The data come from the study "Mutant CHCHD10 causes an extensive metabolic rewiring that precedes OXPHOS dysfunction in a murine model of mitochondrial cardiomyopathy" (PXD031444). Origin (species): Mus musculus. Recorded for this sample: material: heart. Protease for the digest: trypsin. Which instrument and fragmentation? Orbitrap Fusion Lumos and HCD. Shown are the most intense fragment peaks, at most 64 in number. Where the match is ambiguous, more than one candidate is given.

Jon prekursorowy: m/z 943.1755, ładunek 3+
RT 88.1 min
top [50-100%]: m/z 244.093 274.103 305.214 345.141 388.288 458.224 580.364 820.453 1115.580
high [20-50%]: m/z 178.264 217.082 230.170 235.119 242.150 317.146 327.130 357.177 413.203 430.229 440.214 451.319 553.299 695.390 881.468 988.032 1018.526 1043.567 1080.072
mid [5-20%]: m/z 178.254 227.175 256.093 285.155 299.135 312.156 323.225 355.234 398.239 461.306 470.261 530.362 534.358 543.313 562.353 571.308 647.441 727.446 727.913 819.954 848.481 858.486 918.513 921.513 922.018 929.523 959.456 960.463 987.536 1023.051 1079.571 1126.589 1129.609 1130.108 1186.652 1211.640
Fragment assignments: b2 = 217.082, int. LL = 227.175, int. PH = 235.119, int. GAL = 242.150, int. DGA = 244.093, b3-H2O = 256.093, b3 = 274.103, int. VNA = 285.155, tag ion = 305.214, a4 = 317.146, b4-H2O = 327.130, b4 = 345.141, int. GALL = 355.234, int. DGAL = 357.177, int. LVNA = 398.239, a5 = 430.229, b5-H2O = 440.214, y1 = 451.319, b5 = 458.224, int. K(tmtpro)P = 530.362, a6 = 543.313, b6-H2O = 553.299, y2-H2O = 562.353, b6 = 571.308, y2 = 580.364, y3 = 695.390, int. FFK(tmtpro) = 727.446, int. MFFK(tmtpro) = 858.486, y4 = 881.468, y9 2+ = 921.513, y9 2+ isotope = 922.018, y5 = 1018.526, y12 2+ = 1079.571, y6 = 1115.580
First choice: TDGALLVNAMFFK(tmtpro)PHWDEK(tmtpro) - confident, 99%
Modified residues: a TMTpro tag on K13 and a TMTpro tag on K19 | Error: +0.8 ppm | Intensity explained: 65% | Source protein: Serpin H1 (Serpinh1, P19324) | Location: 194-212 | Residues the ladder does not order: T1-D2, N8-M10, F11-K13